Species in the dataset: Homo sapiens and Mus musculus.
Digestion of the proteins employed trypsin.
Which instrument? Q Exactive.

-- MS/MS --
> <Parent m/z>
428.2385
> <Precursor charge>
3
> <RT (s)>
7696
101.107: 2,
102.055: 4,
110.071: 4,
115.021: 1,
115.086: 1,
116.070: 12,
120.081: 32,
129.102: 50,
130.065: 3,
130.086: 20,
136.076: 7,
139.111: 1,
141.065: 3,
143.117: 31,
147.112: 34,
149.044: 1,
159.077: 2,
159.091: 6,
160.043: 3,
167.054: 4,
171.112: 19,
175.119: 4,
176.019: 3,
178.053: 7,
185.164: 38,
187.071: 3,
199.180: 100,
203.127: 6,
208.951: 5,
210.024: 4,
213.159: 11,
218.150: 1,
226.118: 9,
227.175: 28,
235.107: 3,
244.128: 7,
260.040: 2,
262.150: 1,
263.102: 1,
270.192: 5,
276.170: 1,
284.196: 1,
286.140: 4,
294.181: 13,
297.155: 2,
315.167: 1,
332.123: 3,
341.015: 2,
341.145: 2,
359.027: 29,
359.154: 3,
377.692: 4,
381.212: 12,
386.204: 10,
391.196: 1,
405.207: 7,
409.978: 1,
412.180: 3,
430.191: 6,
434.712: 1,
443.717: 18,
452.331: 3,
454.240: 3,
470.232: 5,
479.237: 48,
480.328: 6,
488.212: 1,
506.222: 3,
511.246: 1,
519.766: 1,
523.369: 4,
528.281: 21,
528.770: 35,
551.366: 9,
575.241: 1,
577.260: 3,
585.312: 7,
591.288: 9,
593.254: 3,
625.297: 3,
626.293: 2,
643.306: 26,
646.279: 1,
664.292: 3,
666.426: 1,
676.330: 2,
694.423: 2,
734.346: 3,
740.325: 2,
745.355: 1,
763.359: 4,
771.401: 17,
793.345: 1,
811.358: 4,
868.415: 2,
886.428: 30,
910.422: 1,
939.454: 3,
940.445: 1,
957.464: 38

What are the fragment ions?
- y(1) +K, 147.112
- y(2) +F, 294.181
- y(3) +S, 381.212
- y(4) +F, 528.281
- y(5) +D, 643.306
- y(6) +K, 771.401
- y(6)++, 386.204
- y(7) +D, 886.428
- y(7)++, 443.717
- y(8) +A, 957.464
- y(8)++, 479.237
- y(9)++ +V, 528.770
- y(10)++ +L, 585.312
- b(2) +LL, 227.175
- y(1)-H2O, 129.102
- y(1)-NH3, 130.086
- y(2)-H2O, 276.170
- y(5)-H2O, 625.297
- y(6)-NH3++, 377.692
- y(7)-H2O, 868.415
- y(7)-H2O++, 434.712
- y(8)-H2O, 939.454
- y(8)-NH3, 940.445
- y(8)-H2O++, 470.232
- y(9)-H2O++, 519.766
- a(2), 199.180
- internal VA-CO, 143.117
- internal AD-CO, 159.077
- internal VA, 171.112
- internal LV-CO, 185.164
- internal AD, 187.071
- internal LV, 213.159
- internal FS, 235.107
- internal DK, 244.128
- internal DF, 263.102
- internal LVA, 284.196
- internal VAD, 286.140
- internal ADK, 315.167
- internal DKD, 359.154
- internal KDF, 391.196
- internal ADKD, 430.191
- internal DKDF, 506.222
- imm K, 101.107
- imm F, 120.081

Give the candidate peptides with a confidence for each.
LLVADKDFSFK (prob. 99%)

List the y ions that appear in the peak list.
y1, y2, y3, y4, y5, y6, y7, y8, y9 and y10.

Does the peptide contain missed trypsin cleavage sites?
1 altogether: after K6.

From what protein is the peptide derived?
Oxidoreductase NAD-binding domain-containing protein 1 (Oxnad1, Q8VE38, Mus musculus), residues 82 to 92.